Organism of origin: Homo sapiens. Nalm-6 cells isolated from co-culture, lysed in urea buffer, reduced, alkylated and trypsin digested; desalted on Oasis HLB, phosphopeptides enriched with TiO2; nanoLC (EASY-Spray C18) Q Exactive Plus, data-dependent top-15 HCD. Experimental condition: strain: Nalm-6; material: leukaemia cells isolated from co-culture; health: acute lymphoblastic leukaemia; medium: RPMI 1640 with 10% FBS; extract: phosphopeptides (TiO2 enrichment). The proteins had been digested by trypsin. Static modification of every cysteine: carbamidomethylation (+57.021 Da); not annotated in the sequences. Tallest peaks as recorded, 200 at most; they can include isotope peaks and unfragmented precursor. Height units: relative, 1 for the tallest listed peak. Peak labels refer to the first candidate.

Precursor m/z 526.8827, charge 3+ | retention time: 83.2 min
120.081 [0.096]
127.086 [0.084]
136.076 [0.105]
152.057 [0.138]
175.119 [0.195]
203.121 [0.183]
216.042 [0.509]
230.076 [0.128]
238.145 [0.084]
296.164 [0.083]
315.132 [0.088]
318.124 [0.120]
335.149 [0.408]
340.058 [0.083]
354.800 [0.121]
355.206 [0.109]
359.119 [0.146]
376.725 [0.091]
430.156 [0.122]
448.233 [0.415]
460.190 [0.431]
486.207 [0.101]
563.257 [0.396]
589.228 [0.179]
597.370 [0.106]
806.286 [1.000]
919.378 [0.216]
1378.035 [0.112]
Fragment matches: y1 +R (175.12); y7 (919.38); b5 (460.19); b6 +E (589.23); immonium F (120.08)
Possible identities:
1. GM[Oxidation]PTGEAMVAFES[Phospho]R (prob. 0.80)
2. GMPTGEAM[Oxidation]VAFES[Phospho]R (prob. 0.05)
Species: Homo sapiens
Measured neutral mass: 1577.626 Da